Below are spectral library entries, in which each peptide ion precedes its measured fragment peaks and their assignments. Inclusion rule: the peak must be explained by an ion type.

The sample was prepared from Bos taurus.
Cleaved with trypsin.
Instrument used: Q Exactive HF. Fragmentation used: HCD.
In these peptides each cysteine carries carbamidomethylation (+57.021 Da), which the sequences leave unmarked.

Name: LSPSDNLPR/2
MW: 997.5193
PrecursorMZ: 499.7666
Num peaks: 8
173.129 199 a(2)+
175.119 347 y(1)+
201.124 202 b(2)+
272.173 253 y(2)+
399.708 999 y(7)++
614.323 110 y(5)+
701.356 363 y(6)+
798.411 446 y(7)+
How sure: 99%